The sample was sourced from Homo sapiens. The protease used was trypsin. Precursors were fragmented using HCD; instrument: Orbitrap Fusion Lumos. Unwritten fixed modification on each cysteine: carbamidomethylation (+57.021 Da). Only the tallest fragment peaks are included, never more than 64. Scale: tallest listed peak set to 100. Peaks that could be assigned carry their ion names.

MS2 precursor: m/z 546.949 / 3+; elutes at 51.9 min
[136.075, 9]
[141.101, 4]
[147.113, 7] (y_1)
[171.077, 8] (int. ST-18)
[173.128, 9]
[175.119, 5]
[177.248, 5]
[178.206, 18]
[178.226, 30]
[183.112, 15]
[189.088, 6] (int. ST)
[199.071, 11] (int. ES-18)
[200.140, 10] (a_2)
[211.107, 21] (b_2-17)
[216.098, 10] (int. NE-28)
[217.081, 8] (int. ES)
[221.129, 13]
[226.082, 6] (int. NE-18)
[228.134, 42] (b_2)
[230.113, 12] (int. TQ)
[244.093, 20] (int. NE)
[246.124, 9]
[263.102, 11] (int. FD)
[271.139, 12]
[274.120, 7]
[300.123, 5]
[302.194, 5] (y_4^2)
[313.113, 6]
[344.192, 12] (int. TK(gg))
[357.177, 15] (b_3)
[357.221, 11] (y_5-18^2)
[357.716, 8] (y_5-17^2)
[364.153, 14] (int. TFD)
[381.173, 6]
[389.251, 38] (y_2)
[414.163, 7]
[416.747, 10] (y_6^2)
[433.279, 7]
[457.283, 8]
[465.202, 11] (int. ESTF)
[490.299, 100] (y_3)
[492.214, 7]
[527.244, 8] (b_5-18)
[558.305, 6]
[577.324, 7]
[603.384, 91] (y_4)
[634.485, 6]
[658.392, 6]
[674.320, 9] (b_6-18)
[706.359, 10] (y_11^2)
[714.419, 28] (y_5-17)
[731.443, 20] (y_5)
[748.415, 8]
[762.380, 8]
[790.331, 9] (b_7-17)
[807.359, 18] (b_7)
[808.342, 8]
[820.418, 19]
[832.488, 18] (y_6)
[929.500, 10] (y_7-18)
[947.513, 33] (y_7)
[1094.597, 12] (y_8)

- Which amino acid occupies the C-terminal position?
  Lysine, symbol K.

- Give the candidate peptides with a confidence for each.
  LNESTFDTQITK(gg)K [90%]; else LNESTFDTQITKK(gg) [5%]
These differ only in where the modification sits.

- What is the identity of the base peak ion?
  Ion y_3 is the peak at m/z 490.299: the last 3 residues (TKK), charge 1+.

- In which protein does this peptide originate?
  DNA-dependent protein kinase catalytic subunit (PRKDC, P78527), residues 1858 to 1870.

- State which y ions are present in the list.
  y1, y2, y3, y4, y5, y6, y7, y8 and y11.